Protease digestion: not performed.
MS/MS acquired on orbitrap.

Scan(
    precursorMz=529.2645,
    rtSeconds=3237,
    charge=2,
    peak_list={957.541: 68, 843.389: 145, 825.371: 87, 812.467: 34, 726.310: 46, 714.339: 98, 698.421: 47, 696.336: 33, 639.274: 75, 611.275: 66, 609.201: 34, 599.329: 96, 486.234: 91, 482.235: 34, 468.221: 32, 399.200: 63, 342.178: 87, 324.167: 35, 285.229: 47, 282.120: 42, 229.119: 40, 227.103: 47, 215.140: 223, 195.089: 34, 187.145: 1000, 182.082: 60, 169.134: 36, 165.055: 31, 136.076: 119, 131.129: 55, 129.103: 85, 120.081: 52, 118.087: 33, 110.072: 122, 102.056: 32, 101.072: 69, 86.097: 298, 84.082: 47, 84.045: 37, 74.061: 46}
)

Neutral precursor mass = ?
1056.514 Da = 2 × (m/z − 1.00728).

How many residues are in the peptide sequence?
The peptide has 10 residues.

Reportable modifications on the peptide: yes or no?
Negative.

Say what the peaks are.
118.087 is y1 +V; 342.178 is y3 +HS; 399.200 is y4 +G; 486.234 is y5 +S; 714.339 is y7 +DL; 843.389 is y8 +E; 215.140 is b2 +TL; 324.167 is y3-18; 468.221 is y5-18; 696.336 is y7-18; 825.371 is y8-18; 74.061 is a1; 187.145 is a2; 195.089 is internal GH; 229.119 is internal DL; 282.120 is internal SGH; 84.045 is imm(E-18); 86.097 is imm(L/I); 102.056 is imm(E); 110.072 is imm(H)

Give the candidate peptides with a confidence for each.
TLEDLSGHSV
P(correct): 99%